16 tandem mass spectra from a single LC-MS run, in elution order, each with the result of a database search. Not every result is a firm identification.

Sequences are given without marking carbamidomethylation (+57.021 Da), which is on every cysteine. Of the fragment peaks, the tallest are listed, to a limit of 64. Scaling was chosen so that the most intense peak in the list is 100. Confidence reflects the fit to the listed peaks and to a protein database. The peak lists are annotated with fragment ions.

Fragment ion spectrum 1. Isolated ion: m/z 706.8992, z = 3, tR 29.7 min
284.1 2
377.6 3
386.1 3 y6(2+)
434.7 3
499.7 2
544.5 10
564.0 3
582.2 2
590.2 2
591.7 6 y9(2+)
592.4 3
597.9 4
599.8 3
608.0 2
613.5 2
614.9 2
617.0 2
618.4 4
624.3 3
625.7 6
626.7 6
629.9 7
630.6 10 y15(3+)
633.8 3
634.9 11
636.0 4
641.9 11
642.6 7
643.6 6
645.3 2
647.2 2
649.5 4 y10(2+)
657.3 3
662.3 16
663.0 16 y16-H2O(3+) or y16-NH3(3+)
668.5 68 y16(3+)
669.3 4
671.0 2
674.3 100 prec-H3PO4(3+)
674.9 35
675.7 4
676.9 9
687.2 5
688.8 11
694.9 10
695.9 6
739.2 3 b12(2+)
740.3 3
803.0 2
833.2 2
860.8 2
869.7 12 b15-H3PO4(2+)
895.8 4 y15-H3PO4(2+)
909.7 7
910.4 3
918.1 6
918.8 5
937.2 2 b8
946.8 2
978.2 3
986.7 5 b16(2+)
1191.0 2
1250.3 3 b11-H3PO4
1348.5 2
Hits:
  DDSHS[+79.9663]AEDS[+79.9663]EDEKDDHK	60%
  DDS[+79.9663]HSAEDS[+79.9663]EDEKDDHK	40%
Localization is not certain.
Protein: Nuclear ubiquitous casein and cyclin-dependent kinase substrate 1 (Nucks1, Q80XU3)
Protein positions: 71-87
Species: Mus musculus
Measured neutral mass: 2117.676 Da

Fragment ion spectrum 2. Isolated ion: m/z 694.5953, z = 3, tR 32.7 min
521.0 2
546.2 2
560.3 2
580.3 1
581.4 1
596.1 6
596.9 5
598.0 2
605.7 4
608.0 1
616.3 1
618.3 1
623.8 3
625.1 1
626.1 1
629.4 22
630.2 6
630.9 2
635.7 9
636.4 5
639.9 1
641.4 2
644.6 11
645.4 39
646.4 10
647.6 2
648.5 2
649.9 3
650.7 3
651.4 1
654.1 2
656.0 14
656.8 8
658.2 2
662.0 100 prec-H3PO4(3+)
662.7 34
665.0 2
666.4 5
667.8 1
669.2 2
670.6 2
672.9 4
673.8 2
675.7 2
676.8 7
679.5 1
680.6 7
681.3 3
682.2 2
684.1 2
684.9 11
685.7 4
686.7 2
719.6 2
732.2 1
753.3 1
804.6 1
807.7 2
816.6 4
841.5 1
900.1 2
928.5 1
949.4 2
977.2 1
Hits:
  KGS[+79.9663]GS[+79.9663]EQEGEEEEGGERK	85%
Modifications: phosphorylation on S3 and phosphorylation on S5
Protein: RNA polymerase-associated protein CTR9 homolog (Ctr9, Q62018)
Protein positions: 939-956
Species: Mus musculus
Measured neutral mass: 2080.764 Da

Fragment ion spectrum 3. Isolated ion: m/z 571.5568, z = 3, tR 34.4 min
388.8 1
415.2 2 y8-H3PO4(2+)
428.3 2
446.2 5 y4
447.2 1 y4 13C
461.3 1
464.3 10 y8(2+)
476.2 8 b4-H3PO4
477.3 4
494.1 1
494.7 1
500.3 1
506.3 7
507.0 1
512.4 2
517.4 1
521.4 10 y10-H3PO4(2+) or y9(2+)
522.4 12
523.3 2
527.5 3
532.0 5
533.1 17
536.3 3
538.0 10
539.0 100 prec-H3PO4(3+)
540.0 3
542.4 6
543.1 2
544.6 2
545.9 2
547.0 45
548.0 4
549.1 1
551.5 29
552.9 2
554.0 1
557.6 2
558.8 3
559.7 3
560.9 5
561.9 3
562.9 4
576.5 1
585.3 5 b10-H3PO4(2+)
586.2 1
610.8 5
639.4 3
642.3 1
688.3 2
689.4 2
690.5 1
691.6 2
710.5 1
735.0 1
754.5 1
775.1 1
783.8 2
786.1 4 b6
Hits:
  RSYS[+79.9663]PDGKES[+79.9663]PSDK	55%
  RS[+79.9663]YSPDGKES[+79.9663]PSDK	35%
Localization is not certain.
Measured neutral mass: 1711.649 Da

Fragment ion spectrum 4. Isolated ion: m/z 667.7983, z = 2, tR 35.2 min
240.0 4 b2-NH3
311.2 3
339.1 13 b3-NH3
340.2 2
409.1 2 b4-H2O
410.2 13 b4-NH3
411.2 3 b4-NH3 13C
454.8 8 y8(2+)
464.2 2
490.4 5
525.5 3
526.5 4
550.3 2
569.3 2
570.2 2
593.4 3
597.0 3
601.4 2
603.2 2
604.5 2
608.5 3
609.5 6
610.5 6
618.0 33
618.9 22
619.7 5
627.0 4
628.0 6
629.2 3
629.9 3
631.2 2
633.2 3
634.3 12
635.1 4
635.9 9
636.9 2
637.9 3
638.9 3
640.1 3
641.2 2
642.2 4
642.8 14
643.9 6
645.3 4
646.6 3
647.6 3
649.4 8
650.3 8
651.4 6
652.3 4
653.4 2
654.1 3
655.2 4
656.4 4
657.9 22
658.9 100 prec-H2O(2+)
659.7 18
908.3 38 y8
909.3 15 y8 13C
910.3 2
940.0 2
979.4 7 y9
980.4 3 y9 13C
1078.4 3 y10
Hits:
  QQVAPM[+15.9949]DDETGK	55%
Measured neutral mass: 1333.582 Da

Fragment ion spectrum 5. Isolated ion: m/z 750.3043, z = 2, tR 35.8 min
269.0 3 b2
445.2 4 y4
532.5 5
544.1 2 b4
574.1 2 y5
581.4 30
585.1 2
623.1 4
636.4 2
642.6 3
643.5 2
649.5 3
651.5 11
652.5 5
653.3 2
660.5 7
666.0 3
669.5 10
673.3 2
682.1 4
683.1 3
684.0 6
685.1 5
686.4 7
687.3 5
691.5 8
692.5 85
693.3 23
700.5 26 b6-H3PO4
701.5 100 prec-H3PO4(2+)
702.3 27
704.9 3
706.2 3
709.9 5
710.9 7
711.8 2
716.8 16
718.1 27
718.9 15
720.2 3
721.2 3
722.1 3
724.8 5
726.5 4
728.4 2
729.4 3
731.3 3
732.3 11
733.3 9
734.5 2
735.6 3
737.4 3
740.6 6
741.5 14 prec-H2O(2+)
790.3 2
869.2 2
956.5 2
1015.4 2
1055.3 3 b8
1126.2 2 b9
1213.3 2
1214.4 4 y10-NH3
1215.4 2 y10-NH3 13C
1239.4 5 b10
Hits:
  HMQM[+15.9949]SS[+79.9663]QEALNK	60%
  HMQM[+15.9949]S[+79.9663]SQEALNK	35%
Localization is not certain.
Protein: Voltage-dependent R-type calcium channel subunit alpha-1E (Cacna1e, Q61290)
Protein positions: 789-800
Species: Mus musculus
Measured neutral mass: 1498.594 Da

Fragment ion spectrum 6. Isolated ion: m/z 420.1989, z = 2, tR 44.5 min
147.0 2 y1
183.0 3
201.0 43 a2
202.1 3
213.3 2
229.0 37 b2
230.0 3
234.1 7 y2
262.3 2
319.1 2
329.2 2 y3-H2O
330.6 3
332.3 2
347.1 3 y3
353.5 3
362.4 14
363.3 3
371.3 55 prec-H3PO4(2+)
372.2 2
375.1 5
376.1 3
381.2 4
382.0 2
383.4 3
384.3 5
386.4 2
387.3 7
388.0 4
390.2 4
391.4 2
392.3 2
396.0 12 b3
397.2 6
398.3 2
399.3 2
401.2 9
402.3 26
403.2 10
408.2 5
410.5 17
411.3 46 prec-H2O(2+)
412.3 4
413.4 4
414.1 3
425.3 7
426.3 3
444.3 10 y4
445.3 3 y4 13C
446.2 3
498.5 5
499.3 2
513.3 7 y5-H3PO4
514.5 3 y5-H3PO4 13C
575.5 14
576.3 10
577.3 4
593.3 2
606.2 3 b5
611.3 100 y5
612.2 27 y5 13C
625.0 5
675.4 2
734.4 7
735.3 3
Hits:
  DLS[+79.9663]PISK	90%
Modifications: phosphorylation on S3
Protein: Voltage-dependent calcium channel gamma-3 subunit (Cacng3, Q9JJV5)
Protein positions: 246-252
Species: Mus musculus
Measured neutral mass: 838.383 Da

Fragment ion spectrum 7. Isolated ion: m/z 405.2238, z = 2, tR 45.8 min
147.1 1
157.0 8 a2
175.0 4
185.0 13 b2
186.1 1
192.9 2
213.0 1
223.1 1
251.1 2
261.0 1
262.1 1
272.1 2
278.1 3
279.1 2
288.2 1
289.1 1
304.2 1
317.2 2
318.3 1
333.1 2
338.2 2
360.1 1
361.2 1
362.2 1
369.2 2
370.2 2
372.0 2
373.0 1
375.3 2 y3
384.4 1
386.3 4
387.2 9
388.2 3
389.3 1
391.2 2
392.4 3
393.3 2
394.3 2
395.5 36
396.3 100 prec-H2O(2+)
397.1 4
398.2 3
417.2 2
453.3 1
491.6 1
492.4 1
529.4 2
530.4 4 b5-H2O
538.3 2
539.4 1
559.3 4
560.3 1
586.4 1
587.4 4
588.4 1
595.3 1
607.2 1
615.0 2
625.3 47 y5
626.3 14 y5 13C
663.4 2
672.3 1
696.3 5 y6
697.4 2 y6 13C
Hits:
  LASYLDK	90%
Modifications: none
Measured neutral mass: 808.433 Da

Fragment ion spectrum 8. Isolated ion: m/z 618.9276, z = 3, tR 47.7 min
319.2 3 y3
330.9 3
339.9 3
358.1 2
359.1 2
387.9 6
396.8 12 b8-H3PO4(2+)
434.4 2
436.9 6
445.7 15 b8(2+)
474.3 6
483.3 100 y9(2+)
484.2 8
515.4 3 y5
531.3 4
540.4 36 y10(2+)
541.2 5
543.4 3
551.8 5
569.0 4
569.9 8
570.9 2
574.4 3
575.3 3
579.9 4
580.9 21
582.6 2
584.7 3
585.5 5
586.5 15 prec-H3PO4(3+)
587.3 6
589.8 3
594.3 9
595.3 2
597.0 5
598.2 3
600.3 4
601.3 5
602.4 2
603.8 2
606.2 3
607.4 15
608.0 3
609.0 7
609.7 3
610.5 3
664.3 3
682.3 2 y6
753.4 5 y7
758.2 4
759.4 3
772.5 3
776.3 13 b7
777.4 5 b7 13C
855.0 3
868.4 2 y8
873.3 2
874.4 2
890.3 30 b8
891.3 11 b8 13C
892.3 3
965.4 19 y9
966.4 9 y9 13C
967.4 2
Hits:
  SHSS[+79.9663]PSLNPDAS[+79.9663]PVTAK	55%
  S[+79.9663]HSSPSLNPDAS[+79.9663]PVTAK	20%
  SHS[+79.9663]SPSLNPDAS[+79.9663]PVTAK	10%
Localization is not certain.
Protein: PH and SEC7 domain-containing protein 3 (Psd3, Q2PFD7)
Protein positions: 998-1014
Species: Mus musculus
Measured neutral mass: 1853.761 Da

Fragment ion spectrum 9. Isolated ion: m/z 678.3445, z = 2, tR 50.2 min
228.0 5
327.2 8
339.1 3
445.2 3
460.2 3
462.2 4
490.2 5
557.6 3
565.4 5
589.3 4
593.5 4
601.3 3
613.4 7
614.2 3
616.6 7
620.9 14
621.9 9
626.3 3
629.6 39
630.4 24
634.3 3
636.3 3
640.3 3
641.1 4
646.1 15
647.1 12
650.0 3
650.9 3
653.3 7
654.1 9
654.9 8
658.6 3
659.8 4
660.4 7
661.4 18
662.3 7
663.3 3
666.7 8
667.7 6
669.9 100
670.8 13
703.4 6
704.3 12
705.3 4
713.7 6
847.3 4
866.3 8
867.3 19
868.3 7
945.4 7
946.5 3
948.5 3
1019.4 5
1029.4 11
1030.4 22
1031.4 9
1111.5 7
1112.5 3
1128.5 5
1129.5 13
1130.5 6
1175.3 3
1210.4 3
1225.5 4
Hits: no reliable match
Measured neutral mass: 1354.674 Da

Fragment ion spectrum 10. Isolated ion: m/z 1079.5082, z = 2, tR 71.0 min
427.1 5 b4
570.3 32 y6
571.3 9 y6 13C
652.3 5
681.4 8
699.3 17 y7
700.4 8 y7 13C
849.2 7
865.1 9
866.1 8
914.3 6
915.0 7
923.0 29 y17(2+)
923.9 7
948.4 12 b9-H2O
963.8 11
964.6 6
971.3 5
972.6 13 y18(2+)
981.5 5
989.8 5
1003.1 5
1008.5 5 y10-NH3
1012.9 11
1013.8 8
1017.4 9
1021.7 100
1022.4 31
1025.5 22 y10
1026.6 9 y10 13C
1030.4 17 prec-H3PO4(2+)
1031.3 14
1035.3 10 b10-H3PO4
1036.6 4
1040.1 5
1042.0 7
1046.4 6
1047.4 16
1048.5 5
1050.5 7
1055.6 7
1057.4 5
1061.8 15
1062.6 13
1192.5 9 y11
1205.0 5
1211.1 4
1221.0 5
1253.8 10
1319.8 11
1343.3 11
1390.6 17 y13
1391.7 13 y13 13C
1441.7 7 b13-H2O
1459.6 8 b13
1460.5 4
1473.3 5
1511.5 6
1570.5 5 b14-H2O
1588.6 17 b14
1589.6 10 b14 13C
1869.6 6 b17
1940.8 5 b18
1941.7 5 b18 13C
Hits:
  TLVLS[+79.9663]SSPTS[+79.9663]PTQEPLAAAK	40%
  TLVLSSS[+79.9663]PTS[+79.9663]PTQEPLAAAK	25%
  TLVLSS[+79.9663]SPTS[+79.9663]PTQEPLAAAK	25%
Localization is not certain.
Protein: Rab-3A-interacting protein (Rab3ip, Q68EF0)
Protein positions: 209-228
Species: Mus musculus
Measured neutral mass: 2157.002 Da

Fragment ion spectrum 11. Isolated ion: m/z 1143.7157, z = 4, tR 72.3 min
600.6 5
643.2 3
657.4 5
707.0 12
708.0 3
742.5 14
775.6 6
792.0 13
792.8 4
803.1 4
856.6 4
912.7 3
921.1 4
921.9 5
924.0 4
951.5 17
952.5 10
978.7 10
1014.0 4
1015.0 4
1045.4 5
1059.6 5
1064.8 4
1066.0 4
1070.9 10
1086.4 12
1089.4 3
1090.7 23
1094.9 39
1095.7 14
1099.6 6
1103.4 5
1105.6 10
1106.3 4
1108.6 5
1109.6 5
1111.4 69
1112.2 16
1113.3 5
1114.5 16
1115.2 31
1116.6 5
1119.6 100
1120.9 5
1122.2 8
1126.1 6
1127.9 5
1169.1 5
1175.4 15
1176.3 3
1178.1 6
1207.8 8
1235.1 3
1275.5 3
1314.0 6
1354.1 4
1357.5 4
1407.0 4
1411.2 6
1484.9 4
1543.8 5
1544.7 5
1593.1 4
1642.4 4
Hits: none found
Measured neutral mass: 4570.834 Da

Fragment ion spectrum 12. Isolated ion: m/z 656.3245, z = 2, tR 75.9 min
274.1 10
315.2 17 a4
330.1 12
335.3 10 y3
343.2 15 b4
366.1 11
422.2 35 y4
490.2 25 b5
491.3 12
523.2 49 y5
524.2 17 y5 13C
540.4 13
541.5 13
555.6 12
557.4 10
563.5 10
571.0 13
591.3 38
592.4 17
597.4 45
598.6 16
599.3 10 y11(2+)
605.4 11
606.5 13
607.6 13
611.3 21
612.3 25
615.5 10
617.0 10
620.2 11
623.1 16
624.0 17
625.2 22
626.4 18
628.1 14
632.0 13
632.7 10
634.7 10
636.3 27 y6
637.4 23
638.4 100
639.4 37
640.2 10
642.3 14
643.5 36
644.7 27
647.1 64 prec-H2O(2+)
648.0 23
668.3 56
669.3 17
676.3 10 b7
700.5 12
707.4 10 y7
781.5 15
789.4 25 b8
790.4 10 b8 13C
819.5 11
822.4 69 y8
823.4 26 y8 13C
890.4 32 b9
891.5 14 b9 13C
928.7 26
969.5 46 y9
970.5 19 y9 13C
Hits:
  GGDLFDAITSTSK	95%
  GGDLFDAITSSTK	5%
Another sequence also explains some of the peaks.
Modifications: none
Protein: Serine/threonine-protein kinase DCLK1 (Dclk1, Q9JLM8)
Protein positions: 486-498
Species: Mus musculus
Measured neutral mass: 1310.634 Da

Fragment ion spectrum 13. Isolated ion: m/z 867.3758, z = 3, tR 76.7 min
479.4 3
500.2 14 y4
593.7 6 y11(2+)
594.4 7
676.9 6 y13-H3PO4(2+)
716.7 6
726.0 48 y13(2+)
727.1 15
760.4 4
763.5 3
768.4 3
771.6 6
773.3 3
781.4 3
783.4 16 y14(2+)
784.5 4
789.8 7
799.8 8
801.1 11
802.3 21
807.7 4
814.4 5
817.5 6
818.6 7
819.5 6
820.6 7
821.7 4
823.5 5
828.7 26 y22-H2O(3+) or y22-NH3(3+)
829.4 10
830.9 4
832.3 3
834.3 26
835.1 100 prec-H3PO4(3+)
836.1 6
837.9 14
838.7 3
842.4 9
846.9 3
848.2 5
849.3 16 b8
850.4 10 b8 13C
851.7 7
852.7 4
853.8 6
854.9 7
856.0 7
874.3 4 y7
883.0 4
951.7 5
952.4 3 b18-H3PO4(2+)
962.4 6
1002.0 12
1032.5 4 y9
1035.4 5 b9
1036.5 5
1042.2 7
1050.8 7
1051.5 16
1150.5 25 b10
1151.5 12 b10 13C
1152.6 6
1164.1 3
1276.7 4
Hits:
  VVTTHS[+79.9663]SGWDPS[+79.9663]PGASFQVPEVR	45%
  VVTTHSS[+79.9663]GWDPS[+79.9663]PGASFQVPEVR	30%
  VVT[+79.9663]THSSGWDPS[+79.9663]PGASFQVPEVR	10%
  VVTT[+79.9663]HSSGWDPS[+79.9663]PGASFQVPEVR	10%
Localization is not certain.
Protein: MAP6 domain-containing protein 1 (Map6d1, Q14BB9)
Protein positions: 149-171
Species: Mus musculus
Measured neutral mass: 2599.106 Da

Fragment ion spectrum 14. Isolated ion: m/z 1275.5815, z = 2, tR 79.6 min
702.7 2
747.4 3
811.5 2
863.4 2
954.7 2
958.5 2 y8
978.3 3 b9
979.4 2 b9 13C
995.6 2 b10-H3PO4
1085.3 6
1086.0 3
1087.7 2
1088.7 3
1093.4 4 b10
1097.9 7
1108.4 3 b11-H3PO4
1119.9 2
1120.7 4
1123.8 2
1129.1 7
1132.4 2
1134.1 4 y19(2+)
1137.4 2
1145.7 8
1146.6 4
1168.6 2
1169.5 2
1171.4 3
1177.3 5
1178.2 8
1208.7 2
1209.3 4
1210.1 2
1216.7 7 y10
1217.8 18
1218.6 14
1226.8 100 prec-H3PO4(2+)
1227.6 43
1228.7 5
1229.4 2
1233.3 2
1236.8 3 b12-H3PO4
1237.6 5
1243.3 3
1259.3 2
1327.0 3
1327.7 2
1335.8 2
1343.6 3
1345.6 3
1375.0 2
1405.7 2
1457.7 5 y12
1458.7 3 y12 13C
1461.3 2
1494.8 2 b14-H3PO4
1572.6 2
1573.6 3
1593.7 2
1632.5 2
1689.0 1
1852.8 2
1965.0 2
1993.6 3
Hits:
  VPSPVS[+79.9663]SEDDLQEEEQLEQAIK	55%
  VPSPVSS[+79.9663]EDDLQEEEQLEQAIK	35%
  VPS[+79.9663]PVSSEDDLQEEEQLEQAIK	5%
Localization is not certain.
Protein: Secretogranin-2 (Scg2, Q03517)
Protein positions: 527-548
Species: Mus musculus
Measured neutral mass: 2549.148 Da

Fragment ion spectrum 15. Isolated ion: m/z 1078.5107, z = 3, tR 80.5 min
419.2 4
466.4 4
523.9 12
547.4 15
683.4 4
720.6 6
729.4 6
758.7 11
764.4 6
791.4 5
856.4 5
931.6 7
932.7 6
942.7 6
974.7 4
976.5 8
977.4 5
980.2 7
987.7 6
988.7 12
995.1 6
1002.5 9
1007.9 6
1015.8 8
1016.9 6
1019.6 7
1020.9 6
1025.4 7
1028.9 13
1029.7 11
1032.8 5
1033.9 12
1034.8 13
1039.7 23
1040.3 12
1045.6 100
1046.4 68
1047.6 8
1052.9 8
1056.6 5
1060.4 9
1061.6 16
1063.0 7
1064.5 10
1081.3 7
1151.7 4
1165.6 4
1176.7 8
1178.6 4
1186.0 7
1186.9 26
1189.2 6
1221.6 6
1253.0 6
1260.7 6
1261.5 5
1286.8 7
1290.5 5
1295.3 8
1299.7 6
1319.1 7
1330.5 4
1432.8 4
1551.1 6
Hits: none found
Measured neutral mass: 3232.510 Da

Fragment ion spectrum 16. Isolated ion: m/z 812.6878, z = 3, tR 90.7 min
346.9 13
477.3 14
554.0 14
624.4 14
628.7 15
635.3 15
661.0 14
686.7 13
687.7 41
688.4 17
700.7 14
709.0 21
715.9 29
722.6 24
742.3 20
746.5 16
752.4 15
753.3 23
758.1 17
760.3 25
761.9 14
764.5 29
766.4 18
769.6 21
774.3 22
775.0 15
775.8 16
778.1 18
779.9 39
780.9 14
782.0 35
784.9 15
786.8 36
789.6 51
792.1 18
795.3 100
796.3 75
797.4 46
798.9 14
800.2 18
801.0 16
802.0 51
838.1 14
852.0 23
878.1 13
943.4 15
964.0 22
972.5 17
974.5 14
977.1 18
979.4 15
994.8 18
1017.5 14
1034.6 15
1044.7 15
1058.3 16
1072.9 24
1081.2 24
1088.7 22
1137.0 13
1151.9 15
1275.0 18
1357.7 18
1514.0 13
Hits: no reliable match
Measured neutral mass: 2435.042 Da

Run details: Sample: Mus musculus. Global hippocampal phosphoproteome profiling of the 5XFAD familial Alzheimer's disease mouse model versus wild-type mice across three ages (three, six and nine months) with equal numbers of males and females. These runs belong to the nine-month time point. Recorded for this sample: material: hippocampus; time: 9 months of age; extract: TiO2-enriched phosphopeptides. The proteins were cleaved with trypsin. Precursors were fragmented using CID; instrument: LTQ Orbitrap Elite. Expect fragment mass errors of up to 0.5 m/z.